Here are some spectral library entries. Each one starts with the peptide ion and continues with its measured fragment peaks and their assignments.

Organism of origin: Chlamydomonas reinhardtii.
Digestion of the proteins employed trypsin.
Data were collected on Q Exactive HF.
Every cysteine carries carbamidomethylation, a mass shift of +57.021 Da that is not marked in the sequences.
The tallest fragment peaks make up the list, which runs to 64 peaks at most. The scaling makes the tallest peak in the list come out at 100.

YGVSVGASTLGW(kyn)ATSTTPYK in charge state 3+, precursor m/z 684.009
136.076 | 7 "immonium Y"
146.060 | 4
174.055 | 5
199.087 | 4
221.092 | 12 "b2"
227.082 | 5
233.128 | 6 "int PY-CO"
244.129 | 5 "int GVS"
248.103 | 5 "int GW(kyn)"
261.123 | 6 "int PY"
275.139 | 3
299.135 | 4
310.176 | 9 "y2"
315.166 | 4 "int SVGA"
320.161 | 6 "b3"
344.160 | 5
359.028 | 4
361.186 | 4 "int LGW(kyn)"
389.178 | 17 "b4-H2O"
394.206 | 3
407.231 | 75 "y3"
412.220 | 4
444.207 | 4
460.260 | 4
467.225 | 4
478.271 | 4
488.253 | 6 "b5-H2O"
490.259 | 5
503.238 | 5
506.262 | 4 "b5"
508.277 | 21 "y4"
517.241 | 8
545.273 | 4 "b6-H2O"
563.286 | 5 "b6"
598.323 | 4
609.325 | 16 "y5"
616.309 | 10 "b7-H2O"
632.306 | 4
634.319 | 9 "b7"
660.330 | 4
673.294 | 5
678.348 | 4 "y6-H2O"
696.356 | 50 "y6"
703.341 | 9 "b8-H2O"
753.386 | 4
761.385 | 6
779.390 | 7 "y7-H2O"
786.377 | 20
797.404 | 100 "y7"
804.389 | 17 "b9-H2O"
824.418 | 4
832.460 | 7
850.430 | 12 "y8-H2O"
868.441 | 82 "y8"
917.479 | 5 "b10-H2O"
947.449 | 8
1022.485 | 10
1040.498 | 12 "y9-H2O"
1058.512 | 21 "y9"
1079.516 | 9
1097.527 | 40 "y10-H2O"
1115.538 | 84 "y10"
1210.609 | 11 "y11-H2O"
1228.626 | 16 "y11"
Reliability: 90%

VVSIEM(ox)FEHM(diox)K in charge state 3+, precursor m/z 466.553
102.055 | 3 "immonium E"
110.072 | 5 "immonium H"
120.081 | 10 "immonium F"
123.081 | 9
129.103 | 9 "y1-H2O"
130.086 | 3 "y1-NH3"
136.077 | 8
143.118 | 21
147.113 | 6 "y1"
158.093 | 4
160.043 | 8
165.091 | 4
169.085 | 4
171.114 | 5
171.149 | 34 "a2"
173.129 | 54
175.119 | 33
178.053 | 13
192.999 | 3
195.100 | 6
199.144 | 7 "b2"
201.124 | 13
210.025 | 50
241.998 | 4
243.134 | 3
268.165 | 3 "b3-H2O"
274.188 | 38
276.195 | 4
277.086 | 3
281.136 | 10
288.136 | 3
293.136 | 16
295.152 | 37
297.159 | 3
301.095 | 6
304.800 | 8
310.143 | 12 "y2"
323.145 | 6
356.071 | 4
361.029 | 4
363.024 | 6
365.197 | 8
379.210 | 7
381.187 | 4
411.096 | 16
421.255 | 42
430.266 | 7
433.086 | 6
447.203 | 54 "y3"
448.268 | 37
449.271 | 53
459.199 | 11
472.289 | 7
483.926 | 13
484.907 | 44
491.199 | 9 "y7-H2O++"
506.276 | 18
574.240 | 8
576.239 | 8 "y4"
723.308 | 58 "y5"
806.351 | 37 "y6-CH4SO"
917.387 | 47
935.389 | 100 "y7-CH4SO"
999.382 | 45 "y7"
Reliability: 90%

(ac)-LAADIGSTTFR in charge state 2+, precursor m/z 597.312
110.072 | 2
120.081 | 3 "immonium F"
123.081 | 3
128.107 | 9 "a1"
129.102 | 4
130.086 | 1
136.076 | 4
143.118 | 3 "int IG-CO"
147.113 | 2
171.113 | 3 "int IG"
173.130 | 1
175.119 | 8 "y1"
178.053 | 10
181.134 | 2
182.129 | 3
187.144 | 4
197.130 | 1
199.144 | 10 "a2"
201.124 | 3
209.129 | 6 "b2-H2O"
210.026 | 24
215.139 | 1
227.139 | 10 "b2"
249.124 | 1 "int TF"
295.151 | 5
298.175 | 2 "b3"
304.804 | 1
305.161 | 2 "y2-NH3"
307.150 | 2
309.167 | 7
311.182 | 4
325.162 | 3
337.162 | 1
351.135 | 1
357.069 | 2
381.191 | 3
409.219 | 2
413.207 | 14 "b4"
451.272 | 3
457.207 | 2
468.292 | 7
473.229 | 2
525.288 | 3
526.859 | 10
538.240 | 3
541.208 | 3
542.901 | 3
543.288 | 3
544.873 | 8
562.314 | 3
562.877 | 14
573.316 | 3
579.333 | 14
651.314 | 4 "y6-NH3"
668.336 | 81 "y6"
750.427 | 6
773.411 | 5
781.420 | 86 "y7"
828.401 | 6
864.443 | 7
896.444 | 48 "y8"
913.502 | 8
967.484 | 100 "y9"
1038.519 | 12 "y10"
Reliability: 90%

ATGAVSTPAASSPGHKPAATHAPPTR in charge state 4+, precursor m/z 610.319
167.056 | 2
169.097 | 2 "int PA"
173.093 | 1 "b2"
178.054 | 1
210.026 | 3
212.103 | 4 "b3-H2O"
221.086 | 2
228.135 | 1 "int GAV"
230.114 | 3 "b3"
239.095 | 10
240.136 | 2 "int PAA"
273.156 | 2 "a4"
285.010 | 3
292.140 | 1 "int PGH"
299.062 | 11
301.150 | 3 "b4"
303.022 | 1
355.070 | 61
373.082 | 13
415.036 | 6
418.996 | 7
420.234 | 4 "int PGHK"
470.274 | 15 "y4"
489.055 | 1
507.263 | 1
509.777 | 5 "y10++"
523.767 | 1
541.309 | 4 "y5"
573.315 | 4
617.660 | 23 "y19+++"
665.332 | 3
678.365 | 4 "y6"
719.391 | 29 "y14++"
762.909 | 7 "y15++"
806.419 | 16 "y16++"
833.431 | 6 "y8-NH3"
841.939 | 25 "y17++"
877.459 | 9 "y18++"
925.987 | 33 "y19++"
1018.543 | 100 "y10"
Reliability: 99%